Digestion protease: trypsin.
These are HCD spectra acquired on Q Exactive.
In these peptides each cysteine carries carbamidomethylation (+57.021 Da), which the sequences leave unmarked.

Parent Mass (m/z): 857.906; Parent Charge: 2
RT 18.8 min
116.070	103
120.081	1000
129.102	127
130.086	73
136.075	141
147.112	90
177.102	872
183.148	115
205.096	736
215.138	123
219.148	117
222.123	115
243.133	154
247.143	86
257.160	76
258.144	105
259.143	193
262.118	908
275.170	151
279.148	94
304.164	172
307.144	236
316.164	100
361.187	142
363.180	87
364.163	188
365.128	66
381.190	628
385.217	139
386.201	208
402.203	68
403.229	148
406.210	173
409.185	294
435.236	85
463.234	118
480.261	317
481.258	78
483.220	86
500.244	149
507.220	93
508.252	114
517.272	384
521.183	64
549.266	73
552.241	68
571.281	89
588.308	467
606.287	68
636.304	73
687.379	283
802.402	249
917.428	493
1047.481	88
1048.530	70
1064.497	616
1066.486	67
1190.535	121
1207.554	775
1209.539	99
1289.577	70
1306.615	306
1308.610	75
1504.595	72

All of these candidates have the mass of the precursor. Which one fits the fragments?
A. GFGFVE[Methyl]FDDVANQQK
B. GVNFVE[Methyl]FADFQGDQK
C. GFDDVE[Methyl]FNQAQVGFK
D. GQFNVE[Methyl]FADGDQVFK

A - GFGFVE[Methyl]FDDVANQQK.

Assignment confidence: 90%
Interpreted peaks:
y1 147.112
y2 275.170
y3 403.229
y4 517.272
y5 588.308
y6 687.379
y7 802.402
y8 917.428
y9 1064.497
y10 1207.554
y11 1306.615
b2 205.096
b3 262.118
b4 409.185
b5 508.252
y1-H2O 129.102
y1-NH3 130.086
y2-H2O 257.160
y2-NH3 258.144
y3-H2O 385.217
y3-NH3 386.201
y4-NH3 500.244
y5-NH3 571.281
y10-NH3 1190.535
a2 177.102
a4 381.190
a5 480.261
internal VE[Methyl]-CO 215.138
internal FV-CO 219.148
internal VE[Methyl] 243.133
internal FV 247.143
internal GFV 304.164
internal E[Methyl]FDD 521.183
F immonium 120.081